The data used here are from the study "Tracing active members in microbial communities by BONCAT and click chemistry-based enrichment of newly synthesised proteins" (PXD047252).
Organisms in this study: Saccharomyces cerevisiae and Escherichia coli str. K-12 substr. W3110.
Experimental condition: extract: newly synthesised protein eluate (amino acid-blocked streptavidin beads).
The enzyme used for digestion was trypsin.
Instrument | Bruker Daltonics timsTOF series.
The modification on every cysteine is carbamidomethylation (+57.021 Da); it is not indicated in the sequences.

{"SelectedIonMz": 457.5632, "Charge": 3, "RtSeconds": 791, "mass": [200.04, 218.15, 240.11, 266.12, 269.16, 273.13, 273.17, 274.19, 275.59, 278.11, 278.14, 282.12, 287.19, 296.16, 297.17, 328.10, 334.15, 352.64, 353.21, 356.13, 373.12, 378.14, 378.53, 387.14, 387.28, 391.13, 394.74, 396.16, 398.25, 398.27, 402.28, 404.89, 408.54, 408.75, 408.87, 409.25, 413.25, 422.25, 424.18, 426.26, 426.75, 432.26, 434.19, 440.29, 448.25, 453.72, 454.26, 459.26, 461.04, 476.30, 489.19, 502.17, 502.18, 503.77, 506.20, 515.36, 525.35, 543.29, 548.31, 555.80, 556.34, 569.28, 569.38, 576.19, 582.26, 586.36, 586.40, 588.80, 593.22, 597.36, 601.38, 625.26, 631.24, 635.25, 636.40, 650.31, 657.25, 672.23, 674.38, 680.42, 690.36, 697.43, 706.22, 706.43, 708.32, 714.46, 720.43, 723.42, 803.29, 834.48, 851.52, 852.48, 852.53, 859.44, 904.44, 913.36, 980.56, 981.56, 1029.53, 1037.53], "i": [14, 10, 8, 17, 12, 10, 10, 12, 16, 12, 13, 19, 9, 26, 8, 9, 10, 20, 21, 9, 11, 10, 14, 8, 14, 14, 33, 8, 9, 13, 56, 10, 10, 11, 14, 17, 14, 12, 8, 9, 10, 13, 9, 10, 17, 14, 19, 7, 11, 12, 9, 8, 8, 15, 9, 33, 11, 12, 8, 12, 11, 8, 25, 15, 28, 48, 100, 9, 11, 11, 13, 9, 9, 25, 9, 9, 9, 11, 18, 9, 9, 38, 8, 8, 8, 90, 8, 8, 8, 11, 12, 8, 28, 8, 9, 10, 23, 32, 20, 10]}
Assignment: CTEEHQAIVRK, 0.99
Chemical formula: C56H95N19O19S
Monoisotopic mass: 1369.6772 Da
Precursor mass error: -6.9 ppm
Backbone bonds with an ion: 6 of 10
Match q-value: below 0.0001
Protein: Uncharacterized protein YggL (yggL, P38521)
Location: 77-87
Precursor neutral mass: 1369.668 Da
Fragment annotation: b(3)-18 (373.12) | b(3) (391.13) | y(3) (402.28) | y(7)(2+) (426.26) | b(4)-18 (502.17) | y(4) (515.36) | y(5)-17 (569.38) | y(5) (586.40) | y(6)-17 (697.43) | y(6) (714.46) | y(7) (851.52) | y(8) (980.56)